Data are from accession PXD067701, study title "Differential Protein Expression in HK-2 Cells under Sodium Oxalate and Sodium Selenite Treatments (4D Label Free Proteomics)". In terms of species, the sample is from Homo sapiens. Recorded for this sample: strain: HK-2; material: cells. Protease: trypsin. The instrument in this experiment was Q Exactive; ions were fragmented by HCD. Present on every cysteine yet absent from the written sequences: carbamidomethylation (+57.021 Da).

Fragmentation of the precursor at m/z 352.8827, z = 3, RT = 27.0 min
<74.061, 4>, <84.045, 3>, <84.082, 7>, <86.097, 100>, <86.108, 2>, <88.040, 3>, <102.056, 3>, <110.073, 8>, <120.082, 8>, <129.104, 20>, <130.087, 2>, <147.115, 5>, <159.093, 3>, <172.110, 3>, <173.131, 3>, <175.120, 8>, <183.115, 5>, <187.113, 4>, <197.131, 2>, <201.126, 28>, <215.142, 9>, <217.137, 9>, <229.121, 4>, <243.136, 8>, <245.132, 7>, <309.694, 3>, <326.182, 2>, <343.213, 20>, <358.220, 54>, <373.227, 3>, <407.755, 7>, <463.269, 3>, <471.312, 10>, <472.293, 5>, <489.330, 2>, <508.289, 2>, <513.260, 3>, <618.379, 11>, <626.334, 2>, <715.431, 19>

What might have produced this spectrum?
1) IEVPFKPAR: 99%

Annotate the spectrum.
175.120 [y1+]; 343.213 [y3+]; 172.110 [y3++]; 471.312 [y4+]; 618.379 [y5+]; 309.694 [y5++]; 715.431 [y6+]; 358.220 [y6++]; 407.755 [y7++]; 243.136 [b2+]; 326.182 [y3-NH3+]; 463.269 [y8-H2O++]; 215.142 [a2+]; 197.131 [VP internal]; 201.126 [EV-CO internal]; 217.137 [PF-CO internal]; 229.121 [EV internal]; 245.132 [PF internal]; 373.227 [PFK internal]; 472.293 [VPFK internal]; 84.045 [E-H2O immonium]; 84.082 [K-NH3 immonium]; 86.097 [L/I immonium]; 102.056 [E immonium]; 120.082 [F immonium]